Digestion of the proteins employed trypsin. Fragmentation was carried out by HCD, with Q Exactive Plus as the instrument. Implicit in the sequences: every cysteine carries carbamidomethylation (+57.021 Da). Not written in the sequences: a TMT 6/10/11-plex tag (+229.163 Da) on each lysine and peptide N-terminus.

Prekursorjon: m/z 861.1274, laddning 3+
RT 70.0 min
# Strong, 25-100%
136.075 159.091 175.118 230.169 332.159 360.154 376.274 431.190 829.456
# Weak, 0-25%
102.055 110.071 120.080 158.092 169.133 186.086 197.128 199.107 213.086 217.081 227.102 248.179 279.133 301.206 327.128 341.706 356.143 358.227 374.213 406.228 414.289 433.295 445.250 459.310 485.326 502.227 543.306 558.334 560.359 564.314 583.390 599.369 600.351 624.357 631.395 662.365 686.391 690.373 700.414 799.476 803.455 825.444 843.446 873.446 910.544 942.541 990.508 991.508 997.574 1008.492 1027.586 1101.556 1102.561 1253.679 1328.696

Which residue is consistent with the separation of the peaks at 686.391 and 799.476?
With a residue mass of 113.084, leucine or isoleucine (L/I) matches the gap of 113.085.

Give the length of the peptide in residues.
It contains 22 residues.

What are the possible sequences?
* AIGQTELNASNPEEVLQLAAQR | 0.99

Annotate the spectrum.
tag ion 230.169, y1 175.118, b6 829.456, y11 1253.679, internal PEE 356.143, b4 599.369, y3 374.213, b1 301.206, b2 414.289, y7 799.476, y4 445.250, y5 558.334, y9 1027.586, y6 686.391, b7 942.541, b5 700.414, imm E 102.055, y1-NH3 158.092, b11 1328.696

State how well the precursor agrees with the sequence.
Theoretical m/z 861.1310; mass error -4.1 ppm.